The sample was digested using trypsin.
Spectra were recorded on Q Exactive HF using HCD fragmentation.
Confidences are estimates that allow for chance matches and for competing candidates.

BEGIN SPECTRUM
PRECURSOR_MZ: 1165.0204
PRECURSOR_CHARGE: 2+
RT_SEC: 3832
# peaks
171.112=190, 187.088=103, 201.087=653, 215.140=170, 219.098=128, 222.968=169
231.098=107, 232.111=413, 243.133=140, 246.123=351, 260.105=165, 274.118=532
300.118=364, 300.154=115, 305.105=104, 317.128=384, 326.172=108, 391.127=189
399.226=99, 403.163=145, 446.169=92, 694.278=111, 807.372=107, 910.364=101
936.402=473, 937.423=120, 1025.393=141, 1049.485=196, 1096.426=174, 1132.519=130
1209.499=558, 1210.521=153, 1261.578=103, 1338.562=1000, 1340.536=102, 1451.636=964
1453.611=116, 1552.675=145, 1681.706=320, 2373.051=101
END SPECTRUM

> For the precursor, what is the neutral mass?
Evaluating 2 × (m/z − 1.00728) gives 2328.026 Da.

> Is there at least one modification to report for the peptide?
Yes. Modification list: carbamidomethylation on C16.

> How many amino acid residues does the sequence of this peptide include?
The peptide is 21 residues long.

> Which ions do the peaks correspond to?
| m/z | ion |
|---|---|
| 219.098 | y2 |
| 274.118 | b2 |
| 403.163 | b3 |
| 910.364 | b8 |
| 1025.393 | b9 |
| 1096.426 | b10 |
| 1209.499 | b11 |
| 1338.562 | b12 |
| 1451.636 | b13 |
| 1552.675 | b14 |
| 1681.706 | b15 |
| 201.087 | y2-H2O |
| 246.123 | a2 |
| 171.112 | int GI |
| 215.140 | int IT |
| 231.098 | int TE |
| 232.111 | int C(cam)V-CO |
| 243.133 | int LE |
| 260.105 | int C(cam)V |
| 300.154 | int DAL |
| 317.128 | int C(cam)VG |
| 391.127 | int TEC(cam) |
| 446.169 | int EC(cam)VG |

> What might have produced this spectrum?
SWEPSGHEDALEITEC(cam)VGIEA
Conf.: secure
Other candidates: -